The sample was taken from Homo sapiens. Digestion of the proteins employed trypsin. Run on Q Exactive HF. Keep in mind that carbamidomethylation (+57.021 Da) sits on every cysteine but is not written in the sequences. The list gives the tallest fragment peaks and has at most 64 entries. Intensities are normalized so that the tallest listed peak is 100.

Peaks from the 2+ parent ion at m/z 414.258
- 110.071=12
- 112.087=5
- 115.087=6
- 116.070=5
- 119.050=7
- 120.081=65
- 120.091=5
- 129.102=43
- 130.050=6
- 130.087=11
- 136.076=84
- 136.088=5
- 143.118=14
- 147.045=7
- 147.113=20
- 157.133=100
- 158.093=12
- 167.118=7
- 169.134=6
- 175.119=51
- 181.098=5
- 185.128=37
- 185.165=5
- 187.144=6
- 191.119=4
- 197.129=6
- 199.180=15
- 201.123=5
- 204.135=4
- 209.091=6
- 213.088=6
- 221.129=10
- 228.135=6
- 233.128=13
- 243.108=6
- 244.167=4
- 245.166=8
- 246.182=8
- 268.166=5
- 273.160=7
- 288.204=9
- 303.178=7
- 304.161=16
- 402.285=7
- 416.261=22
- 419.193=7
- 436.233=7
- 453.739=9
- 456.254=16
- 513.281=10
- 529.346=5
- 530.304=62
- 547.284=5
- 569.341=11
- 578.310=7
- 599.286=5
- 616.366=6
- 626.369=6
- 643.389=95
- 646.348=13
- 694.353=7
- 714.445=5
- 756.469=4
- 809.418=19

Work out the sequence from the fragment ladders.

In neutral form, the 2+ precursor at m/z 414.258 has a mass of 826.501 Da.

Beginning at water plus a proton (19.018), read the y ions from the C-terminus:
y1 175.119: +156.101 = R
y2 288.204: +113.085 = L/I
y3 416.261: +128.057 = Q
y4 530.304: +114.043 = N
y5 643.389: +113.085 = L/I
y6 756.469: +113.080 = L/I
Remaining mass between the last y ion and MH+: 71.04 = A

The peptide assignment is ALLNQLR, for which the calculated mass is 826.502 Da. Caveat: nothing in these steps tells L from I.

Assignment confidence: firm, 99%
Assigned peaks:
175.119  y1+
288.204  y2+
416.261  y3+
530.304  y4+
643.389  y5+
756.469  y6+
185.128  b2+
158.093  y1-NH3+
513.281  y4-NH3+
167.118  b2-H2O+
157.133  a2+
228.135  int(LN)
243.108  int(NQ)
112.087  Imm-R-NH3